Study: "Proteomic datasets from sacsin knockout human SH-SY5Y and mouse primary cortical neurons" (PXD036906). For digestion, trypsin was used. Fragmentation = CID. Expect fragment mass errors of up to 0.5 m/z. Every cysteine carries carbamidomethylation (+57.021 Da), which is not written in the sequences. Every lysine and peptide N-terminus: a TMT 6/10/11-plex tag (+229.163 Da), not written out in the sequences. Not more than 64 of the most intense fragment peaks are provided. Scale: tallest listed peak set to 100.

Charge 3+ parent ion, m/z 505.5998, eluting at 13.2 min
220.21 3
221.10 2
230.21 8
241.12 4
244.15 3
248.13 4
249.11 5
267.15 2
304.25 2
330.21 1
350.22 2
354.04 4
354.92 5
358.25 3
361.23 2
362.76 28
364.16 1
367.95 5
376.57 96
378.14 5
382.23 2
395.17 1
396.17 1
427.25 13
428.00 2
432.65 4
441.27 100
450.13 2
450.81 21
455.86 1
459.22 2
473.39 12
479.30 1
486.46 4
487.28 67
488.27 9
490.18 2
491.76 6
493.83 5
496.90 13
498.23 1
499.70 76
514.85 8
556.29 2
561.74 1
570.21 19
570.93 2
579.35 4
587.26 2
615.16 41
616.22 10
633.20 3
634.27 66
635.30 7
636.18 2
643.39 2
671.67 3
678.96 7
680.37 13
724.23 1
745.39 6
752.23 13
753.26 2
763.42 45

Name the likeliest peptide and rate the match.
QEQHEEEK (confidence 0.99)

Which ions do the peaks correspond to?
376.57: b4 2+, 441.27: b5 2+, 450.81: y5 2+, 487.28: b2, 488.27: b2 isotope, 496.90: b6-H2O 2+, 499.70: precursor-H2O 3+, 514.85: y6 2+, 570.21: b7 2+ or y7-H2O 2+, 579.35: y7 2+, 615.16: b3, 616.22: b3 isotope, 634.27: y3, 635.30: y3 isotope, 752.23: b4, 753.26: b4 isotope, 763.42: y4